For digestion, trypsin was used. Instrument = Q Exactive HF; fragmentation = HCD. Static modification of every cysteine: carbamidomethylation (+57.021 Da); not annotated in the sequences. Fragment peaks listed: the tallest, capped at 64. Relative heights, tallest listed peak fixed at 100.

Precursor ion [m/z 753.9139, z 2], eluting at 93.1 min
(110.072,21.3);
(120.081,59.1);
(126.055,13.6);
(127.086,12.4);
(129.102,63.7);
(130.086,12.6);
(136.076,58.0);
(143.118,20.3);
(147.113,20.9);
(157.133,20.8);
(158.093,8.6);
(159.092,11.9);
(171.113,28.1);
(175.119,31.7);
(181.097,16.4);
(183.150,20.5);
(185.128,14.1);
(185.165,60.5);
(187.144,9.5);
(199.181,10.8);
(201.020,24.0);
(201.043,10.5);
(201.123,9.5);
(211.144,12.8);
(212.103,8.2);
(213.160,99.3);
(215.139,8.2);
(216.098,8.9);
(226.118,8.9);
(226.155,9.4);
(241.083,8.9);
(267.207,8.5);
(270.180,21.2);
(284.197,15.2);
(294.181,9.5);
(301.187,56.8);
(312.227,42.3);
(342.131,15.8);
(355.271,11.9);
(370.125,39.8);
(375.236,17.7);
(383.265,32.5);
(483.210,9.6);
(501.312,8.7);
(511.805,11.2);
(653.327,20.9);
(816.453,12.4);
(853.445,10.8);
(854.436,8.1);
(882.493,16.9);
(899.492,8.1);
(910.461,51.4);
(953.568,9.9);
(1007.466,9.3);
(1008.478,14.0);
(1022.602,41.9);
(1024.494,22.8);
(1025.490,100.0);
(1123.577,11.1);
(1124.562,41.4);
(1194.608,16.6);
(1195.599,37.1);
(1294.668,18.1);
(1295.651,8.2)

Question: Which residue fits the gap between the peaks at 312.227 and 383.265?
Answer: The gap equals 71.038 and corresponds to alanine (A), which has a residue mass of 71.037.

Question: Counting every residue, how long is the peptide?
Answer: Residue count: 14.

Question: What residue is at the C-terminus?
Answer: It is arginine (R).

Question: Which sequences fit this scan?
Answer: VLVAVN(+0.98)GTVYDVTR, 0.99

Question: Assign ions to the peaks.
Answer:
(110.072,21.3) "unassigned";
(120.081,59.1) "unassigned";
(126.055,13.6) "unassigned";
(127.086,12.4) "unassigned";
(129.102,63.7) "unassigned";
(130.086,12.6) "unassigned";
(136.076,58.0) "Y immonium";
(143.118,20.3) "internal VA-28";
(147.113,20.9) "unassigned";
(157.133,20.8) "unassigned";
(158.093,8.6) "y1-17";
(159.092,11.9) "unassigned";
(171.113,28.1) "internal VA";
(175.119,31.7) "y1";
(181.097,16.4) "unassigned";
(183.150,20.5) "unassigned";
(185.128,14.1) "unassigned";
(185.165,60.5) "a2";
(187.144,9.5) "unassigned";
(199.181,10.8) "unassigned";
(201.020,24.0) "unassigned";
(201.043,10.5) "unassigned";
(201.123,9.5) "internal TV";
(211.144,12.8) "unassigned";
(212.103,8.2) "unassigned";
(213.160,99.3) "b2";
(215.139,8.2) "unassigned";
(216.098,8.9) "unassigned";
(226.118,8.9) "unassigned";
(226.155,9.4) "unassigned";
(241.083,8.9) "unassigned";
(267.207,8.5) "unassigned";
(270.180,21.2) "internal VAV";
(284.197,15.2) "internal LVA";
(294.181,9.5) "unassigned";
(301.187,56.8) "unassigned";
(312.227,42.3) "b3";
(342.131,15.8) "unassigned";
(355.271,11.9) "a4";
(370.125,39.8) "unassigned";
(375.236,17.7) "y3";
(383.265,32.5) "b4";
(483.210,9.6) "unassigned";
(501.312,8.7) "unassigned";
(511.805,11.2) "unassigned";
(653.327,20.9) "y5";
(816.453,12.4) "unassigned";
(853.445,10.8) "y7";
(854.436,8.1) "unassigned";
(882.493,16.9) "unassigned";
(899.492,8.1) "unassigned";
(910.461,51.4) "y8";
(953.568,9.9) "unassigned";
(1007.466,9.3) "unassigned";
(1008.478,14.0) "unassigned";
(1022.602,41.9) "unassigned";
(1024.494,22.8) "unassigned";
(1025.490,100.0) "y9";
(1123.577,11.1) "unassigned";
(1124.562,41.4) "y10";
(1194.608,16.6) "unassigned";
(1195.599,37.1) "y11";
(1294.668,18.1) "y12";
(1295.651,8.2) "unassigned"

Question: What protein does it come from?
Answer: Translation initiation factor eIF2B subunit epsilon (GEV33_005420, A0A8J6LEW6), residues 703 to 716.

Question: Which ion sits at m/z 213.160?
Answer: That's b2 at m/z 213.160, in other words the first 2 residues (VL), charge 1+.

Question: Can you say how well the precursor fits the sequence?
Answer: m/z calculated: 753.9118. Resulting error: +2.8 ppm.